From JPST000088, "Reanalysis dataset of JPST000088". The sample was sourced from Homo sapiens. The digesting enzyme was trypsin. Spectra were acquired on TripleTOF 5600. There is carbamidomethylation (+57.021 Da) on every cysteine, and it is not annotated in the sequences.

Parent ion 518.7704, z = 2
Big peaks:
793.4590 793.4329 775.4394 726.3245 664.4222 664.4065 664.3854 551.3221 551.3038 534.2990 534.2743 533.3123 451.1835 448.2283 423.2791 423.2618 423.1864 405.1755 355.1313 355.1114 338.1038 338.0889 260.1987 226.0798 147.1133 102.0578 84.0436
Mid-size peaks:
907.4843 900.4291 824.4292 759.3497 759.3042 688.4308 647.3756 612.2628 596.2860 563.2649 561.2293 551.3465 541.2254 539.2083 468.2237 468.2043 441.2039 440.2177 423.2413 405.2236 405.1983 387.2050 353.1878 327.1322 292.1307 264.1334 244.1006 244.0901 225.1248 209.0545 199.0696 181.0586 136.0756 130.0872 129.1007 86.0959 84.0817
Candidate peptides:
1) ENELQYLK (prob. 99%)
PTMs: none
Precursor error: +2.5 ppm
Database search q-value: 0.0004
Taxon: Homo sapiens
Stretches of unproven order: none
Peak assignments: 84.0436 Imm-E-H2O, 84.0817 Imm-K-NH3, 86.0959 Imm-L/I, 130.0872 y1-NH3+, 136.0756 Imm-Y, 147.1133 y1+, 226.0798 b2-H2O+, 244.0901 b2+, 260.1987 y2+, 264.1334 internal-QY-CO, 292.1307 internal-QY, 355.1313 b3-H2O+, 423.2618 y3+, 468.2043 b4-H2O+, 533.3123 y4-H2O+, 534.2990 y4-NH3+, 551.3221 y4+, 647.3756 y5-NH3+, 664.4065 y5+, 775.4394 y6-H2O+, 793.4329 y6+, 907.4843 y7+